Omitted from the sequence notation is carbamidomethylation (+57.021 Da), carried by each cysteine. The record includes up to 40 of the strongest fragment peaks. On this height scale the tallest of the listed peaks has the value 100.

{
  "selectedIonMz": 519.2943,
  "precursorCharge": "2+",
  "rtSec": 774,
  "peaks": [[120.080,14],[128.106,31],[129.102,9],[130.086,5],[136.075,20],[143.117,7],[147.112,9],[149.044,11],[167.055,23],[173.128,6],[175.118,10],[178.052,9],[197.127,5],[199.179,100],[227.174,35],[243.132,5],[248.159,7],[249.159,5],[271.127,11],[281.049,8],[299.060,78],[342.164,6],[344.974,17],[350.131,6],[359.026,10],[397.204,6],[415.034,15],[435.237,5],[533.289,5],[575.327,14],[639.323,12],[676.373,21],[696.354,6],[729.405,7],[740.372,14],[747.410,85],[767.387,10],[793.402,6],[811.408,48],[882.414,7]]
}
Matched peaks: 175.118 y1+ | 435.237 y3+ | 639.323 y5+ | 740.372 y6+ | 811.408 y7+ | 227.174 b2+ | 575.327 y5-CH4SO+ | 676.373 y6-CH4SO+ | 747.410 y7-CH4SO+ | 793.402 y7-H2O+ | 397.204 y7-H2O++ | 199.179 a2+ | 120.080 Imm-F
Matches:
* LIATGFIM(+15.99)R - 99%
Share of listed intensity explained: 52%
Backbone bonds with an ion: 5 of 8
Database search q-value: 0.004
From protein: Large ribosomal subunit protein eL19 (rpl19, P14329)
Location: 44-52
Species: Dictyostelium discoideum
Residues whose order the peaks leave open: G5-F6, I7-M8

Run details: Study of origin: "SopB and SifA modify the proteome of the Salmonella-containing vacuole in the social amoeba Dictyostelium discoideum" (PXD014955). The study's record names Dictyostelium discoideum and Salmonella enterica subsp. enterica serovar Typhimurium str. 14028S. Sample details: fraction: gel slice 6. The protein sample was treated with trypsin for digestion. Recorded with HCD fragmentation (instrument: Q Exactive).